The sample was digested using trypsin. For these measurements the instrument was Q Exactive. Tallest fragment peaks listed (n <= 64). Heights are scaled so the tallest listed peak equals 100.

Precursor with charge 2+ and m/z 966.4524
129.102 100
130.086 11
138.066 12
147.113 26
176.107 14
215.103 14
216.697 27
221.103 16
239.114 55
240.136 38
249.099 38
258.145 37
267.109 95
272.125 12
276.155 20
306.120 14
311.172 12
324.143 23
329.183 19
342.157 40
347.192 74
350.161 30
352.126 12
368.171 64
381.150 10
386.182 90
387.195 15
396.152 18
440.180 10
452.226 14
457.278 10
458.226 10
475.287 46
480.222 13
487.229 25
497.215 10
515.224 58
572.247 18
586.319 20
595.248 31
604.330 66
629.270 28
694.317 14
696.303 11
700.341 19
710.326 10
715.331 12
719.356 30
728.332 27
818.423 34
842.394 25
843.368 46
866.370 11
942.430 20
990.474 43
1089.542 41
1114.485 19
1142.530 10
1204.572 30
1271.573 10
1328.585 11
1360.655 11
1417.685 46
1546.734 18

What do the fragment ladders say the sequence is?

The precursor ion at m/z 966.4524 carries charge 2+, so its neutral mass is 1930.890 Da.

y ladder, starting at 19.018 for water plus a proton, read from the C-terminus:
y1 147.113: +128.095 = K
y2 276.155: +129.042 = E
y3 347.192: +71.037 = A
y4 475.287: +128.095 = K
y5 604.330: +129.043 = E
y6 719.356: +115.026 = D
y7 818.423: +99.067 = V
y9 990.474: +172.051 = possibly D + G
y10 1089.542: +99.068 = V
y11 1204.572: +115.030 = D
y 1360.655: +156.083 = possibly R, or G + V
y 1417.685: +57.030 = G
y 1546.734: +129.049 = E
From the last y ion up to MH+: 385.16 = an open gap

b-ion series, N-terminus onward, starting at 1.007 (a proton):
b 386.182: +385.175 = an open gap
b 515.224: +129.042 = E
b 572.247: +57.023 = G
b 629.270: +57.023 = G
b 728.332: +99.062 = V
b 843.368: +115.036 = D
b 942.430: +99.062 = V
b 1114.485: +172.055 = possibly D + G
b 1328.585: +214.100 = possibly D + V

Putting the steps together: (385.175 Da)EGGVDV(172.055 Da)VDEKAEK. This is not a full sequence.

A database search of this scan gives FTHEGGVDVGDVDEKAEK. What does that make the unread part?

385.175 Da is FTH, whose residues add up to 385.175.
172.055 Da is GD, whose residues add up to 172.048.
The whole peptide comes to 1930.891 Da, against 1930.890 measured.

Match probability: 99%
Marked peaks:
mz,ion
129.102,y1-H2O
130.086,y1-NH3
147.113,y1
215.103,internal VD
221.103,internal TH-H2O
239.114,internal TH
249.099,internal HE-H2O
258.145,y2-H2O
267.109,internal HE
272.125,internal GVD
276.155,y2
329.183,y3-H2O
347.192,y3
368.171,b3-H2O
381.150,internal HEGG
386.182,b3
457.278,y4-H2O
458.226,internal EKAE
475.287,y4
487.229,y9-NH3++
497.215,b4-H2O
515.224,b4
572.247,b5
586.319,y5-H2O
604.330,y5
629.270,b6
700.341,y14-H2O++
710.326,b7-H2O
719.356,y6
728.332,b7
818.423,y7
842.394,y16++
843.368,b8
942.430,b9
990.474,y9
1089.542,y10
1114.485,b11
1204.572,y11
1328.585,b13
1360.655,y13
1417.685,y14
1546.734,y15